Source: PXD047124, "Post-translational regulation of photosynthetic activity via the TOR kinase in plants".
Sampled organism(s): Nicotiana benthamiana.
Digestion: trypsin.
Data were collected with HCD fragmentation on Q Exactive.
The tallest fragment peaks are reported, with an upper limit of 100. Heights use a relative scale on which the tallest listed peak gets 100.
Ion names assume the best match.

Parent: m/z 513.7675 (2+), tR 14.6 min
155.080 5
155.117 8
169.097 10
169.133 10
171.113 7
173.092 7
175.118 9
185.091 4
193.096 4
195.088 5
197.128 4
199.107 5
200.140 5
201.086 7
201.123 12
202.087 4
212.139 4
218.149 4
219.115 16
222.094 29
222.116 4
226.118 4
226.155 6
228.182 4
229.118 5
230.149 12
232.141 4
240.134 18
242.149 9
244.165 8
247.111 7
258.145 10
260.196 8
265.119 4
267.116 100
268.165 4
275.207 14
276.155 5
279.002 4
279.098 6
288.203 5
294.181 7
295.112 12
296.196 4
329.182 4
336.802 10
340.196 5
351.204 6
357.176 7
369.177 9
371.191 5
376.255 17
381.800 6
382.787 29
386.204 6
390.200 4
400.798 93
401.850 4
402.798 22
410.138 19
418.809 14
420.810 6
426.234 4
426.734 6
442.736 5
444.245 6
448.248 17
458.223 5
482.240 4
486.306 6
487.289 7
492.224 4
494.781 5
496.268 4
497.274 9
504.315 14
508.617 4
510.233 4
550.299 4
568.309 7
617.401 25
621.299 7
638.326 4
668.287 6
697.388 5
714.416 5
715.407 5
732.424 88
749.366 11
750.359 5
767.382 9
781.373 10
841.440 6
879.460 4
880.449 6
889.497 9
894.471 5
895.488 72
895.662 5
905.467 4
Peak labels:
mz,ion
267.116,a(2)
275.207,y(2)
295.112,b(2)
357.176,DIQ internal
376.255,y(3)
410.138,b(3)
448.248,y(7)^2
458.223,DIQT internal
486.306,y(4)-H2O
487.289,y(4)-NH3
504.315,y(4)
617.401,y(5)
714.416,y(6)-H2O
732.424,y(6)
895.488,y(7)
Possible identities:
#1 MYDIQTKK, probability 99%
Modifications: none; Calculated mass: 1025.5216 Da; Explained intensity: 37%; Backbone bonds with an ion: 6 of 7; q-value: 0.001; Measured neutral mass: 1025.520 Da
Looks chimeric with: HGDSLKEIK (2+), giving b(2) 195.088, y(2) 260.196, b(5) 510.233, b(6) 638.326, b(8) 880.449, y(8) 889.497